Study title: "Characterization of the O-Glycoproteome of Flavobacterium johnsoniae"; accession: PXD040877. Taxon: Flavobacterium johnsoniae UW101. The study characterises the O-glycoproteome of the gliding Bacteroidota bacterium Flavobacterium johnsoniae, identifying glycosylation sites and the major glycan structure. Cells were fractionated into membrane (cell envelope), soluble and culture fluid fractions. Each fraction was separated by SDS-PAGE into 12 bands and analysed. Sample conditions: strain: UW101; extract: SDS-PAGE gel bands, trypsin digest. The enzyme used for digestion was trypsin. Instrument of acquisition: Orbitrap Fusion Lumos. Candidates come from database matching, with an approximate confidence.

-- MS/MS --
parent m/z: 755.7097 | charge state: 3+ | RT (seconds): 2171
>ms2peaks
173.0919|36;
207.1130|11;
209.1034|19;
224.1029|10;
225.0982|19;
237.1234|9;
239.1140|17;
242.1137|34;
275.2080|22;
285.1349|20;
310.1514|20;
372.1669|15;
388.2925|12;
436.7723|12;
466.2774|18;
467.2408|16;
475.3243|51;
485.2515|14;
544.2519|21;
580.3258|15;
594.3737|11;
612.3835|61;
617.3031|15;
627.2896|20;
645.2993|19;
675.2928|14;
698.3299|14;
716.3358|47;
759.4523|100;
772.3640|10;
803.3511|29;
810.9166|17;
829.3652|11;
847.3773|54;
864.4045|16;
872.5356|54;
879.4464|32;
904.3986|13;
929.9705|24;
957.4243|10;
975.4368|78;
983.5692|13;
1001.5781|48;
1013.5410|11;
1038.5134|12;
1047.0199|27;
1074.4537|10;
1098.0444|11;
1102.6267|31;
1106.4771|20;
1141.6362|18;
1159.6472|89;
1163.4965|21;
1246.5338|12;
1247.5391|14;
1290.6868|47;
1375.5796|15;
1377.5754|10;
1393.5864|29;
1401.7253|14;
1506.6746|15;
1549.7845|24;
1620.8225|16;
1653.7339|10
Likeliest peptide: ATSFTHAMQMGTEIFHSLKK - secure
Modifications: none
Elemental formula: C100H157N27O29S2
Monoisotopic mass: 2264.1082 Da
Precursor mass error: -0.4 ppm
Explained intensity: 88%
Cleavages seen: 16 of 19
Order not fixed by the main ion series: A1-T2, S3-F4
Annotated peaks: y2 275.2080; y3 388.2925; y4 475.3243; y5 612.3835; y6 759.4523; y7 872.5356; y7++ 436.7723; y8 1001.5781; y9 1102.6267; y10 1159.6472; y10++ 580.3258; y11 1290.6868; y13 1549.7845; y14 1620.8225; y14++ 810.9166; y15++ 879.4464; y16++ 929.9705; y18++ 1047.0199; b2 173.0919; b6 645.2993; b7 716.3358; b8 847.3773; b9 975.4368; b10 1106.4771; b11 1163.4965; b13 1393.5864; b14 1506.6746; b15 1653.7339; y5-H2O 594.3737; y8-H2O 983.5692; y10-H2O 1141.6362; y12-NH3 1401.7253; y18-NH3++ 1038.5134; b3-H2O 242.1137; b6-H2O 627.2896; b7-H2O 698.3299; b8-H2O 829.3652; b9-H2O 957.4243; b12-H2O 1246.5338; b13-H2O 1375.5796; a6 617.3031; int HA 209.1034; int HS 225.0982; int TH 239.1140; int FH 285.1349; int THA 310.1514; int FHS 372.1669; int HSLK 466.2774; int IFHS 485.2515; b12-H2O iso1 1247.5391